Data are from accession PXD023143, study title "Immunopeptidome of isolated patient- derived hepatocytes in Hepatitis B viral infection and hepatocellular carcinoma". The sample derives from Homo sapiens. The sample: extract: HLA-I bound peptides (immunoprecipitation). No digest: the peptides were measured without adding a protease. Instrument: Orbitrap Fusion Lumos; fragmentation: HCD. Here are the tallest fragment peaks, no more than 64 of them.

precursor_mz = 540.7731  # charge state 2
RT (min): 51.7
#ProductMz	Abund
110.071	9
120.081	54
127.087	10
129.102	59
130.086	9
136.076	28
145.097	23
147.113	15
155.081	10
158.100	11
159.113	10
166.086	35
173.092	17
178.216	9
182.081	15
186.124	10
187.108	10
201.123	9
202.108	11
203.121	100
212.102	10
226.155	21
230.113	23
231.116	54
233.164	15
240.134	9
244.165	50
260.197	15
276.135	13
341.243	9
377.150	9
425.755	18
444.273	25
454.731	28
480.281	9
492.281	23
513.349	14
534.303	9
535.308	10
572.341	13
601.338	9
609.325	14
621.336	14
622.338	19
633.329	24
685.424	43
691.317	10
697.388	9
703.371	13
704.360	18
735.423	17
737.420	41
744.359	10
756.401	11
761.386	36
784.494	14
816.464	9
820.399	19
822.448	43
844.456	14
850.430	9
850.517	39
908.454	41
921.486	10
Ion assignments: 120.081: imm(F) | 129.102: y1-H2O | 130.086: y1-NH3 | 145.097: a2 | 147.113: y1 | 155.081: b2-H2O | 173.092: b2 | 226.155: y2-H2O | 244.165: y2 | 454.731: y7^2 | 633.329: y5 | 697.388: y6-CH4SO | 744.359: y6-NH3 | 761.386: y6 | 844.456: y7-CH4SO | 908.454: y7
Putative peptide: ATFQM(+15.99)ELPK, 99%
PTMs: oxidation on M5
Molecular formula: C48H77N11O15S
Calculated mass: 1079.5321 Da
Mass error: -0.4 ppm
Cleavages seen: 5 of 8
Precursor neutral mass: 1079.532 Da
Residues whose order the peaks leave open: A1-T2, M5-L7
Looks chimeric with: MVIKEKSVF (2+, m/z 540.81): 166.086: y1 | 231.116: b2 | 480.281: y4 | 601.338: b5 | 609.325: y5 | 737.420: y6 | 816.464: b7